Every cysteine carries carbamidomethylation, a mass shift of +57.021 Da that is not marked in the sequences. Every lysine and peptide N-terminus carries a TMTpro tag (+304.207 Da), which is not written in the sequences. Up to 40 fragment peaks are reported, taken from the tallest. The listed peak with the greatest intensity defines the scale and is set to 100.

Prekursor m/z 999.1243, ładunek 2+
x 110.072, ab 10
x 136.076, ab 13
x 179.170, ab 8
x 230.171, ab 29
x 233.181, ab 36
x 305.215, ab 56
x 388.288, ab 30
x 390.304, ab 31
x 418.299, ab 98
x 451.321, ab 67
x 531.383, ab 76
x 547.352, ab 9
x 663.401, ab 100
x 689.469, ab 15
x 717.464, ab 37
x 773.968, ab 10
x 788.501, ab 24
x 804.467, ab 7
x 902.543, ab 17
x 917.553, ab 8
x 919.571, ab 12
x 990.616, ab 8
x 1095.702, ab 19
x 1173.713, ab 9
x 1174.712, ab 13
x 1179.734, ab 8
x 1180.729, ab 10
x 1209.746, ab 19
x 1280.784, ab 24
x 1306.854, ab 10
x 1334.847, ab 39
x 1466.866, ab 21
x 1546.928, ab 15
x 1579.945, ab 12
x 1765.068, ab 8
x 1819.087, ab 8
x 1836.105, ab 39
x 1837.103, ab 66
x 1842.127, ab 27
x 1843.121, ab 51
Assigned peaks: 663.40 (y3) | 418.30 (b1) | 531.38 (b2) | 451.32 (y1) | 305.22 (cleaved tag) | 1334.85 (b6) | 717.46 (b3) | 390.30 (a1) | 1280.78 (y6) | 788.50 (b4) | 1466.87 (y7) | 1209.75 (y5) | 1095.70 (y4) | 902.54 (b5) | 689.47 (a3) | 1546.93 (b8) | 1579.95 (y8) | 773.97 (b8^2) | 1306.85 (a6) | 547.35 (internal NK) | 990.62 (prec-NH3^2) | 804.47 (internal WANK)
Candidate: LLWANKPDK - very strong
Chemical formula: C75[13C]21H156N16[15N]6O22 | Error: +2.5 ppm | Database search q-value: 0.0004 | Observed mass: 1996.234 Da

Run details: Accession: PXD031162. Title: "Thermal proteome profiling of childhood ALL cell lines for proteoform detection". Sample organism: Homo sapiens. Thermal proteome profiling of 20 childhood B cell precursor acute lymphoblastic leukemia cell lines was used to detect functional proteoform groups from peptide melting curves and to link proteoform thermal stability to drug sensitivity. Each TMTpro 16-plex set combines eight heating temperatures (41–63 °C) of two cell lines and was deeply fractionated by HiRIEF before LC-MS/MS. Conditions of this sample: material: cells; health: childhood B cell precursor acute lymphoblastic leukemia; extract: soluble protein after heat treatment; fraction: 55. Enzyme used for proteolysis: trypsin. Acquired on Q Exactive HF with HCD.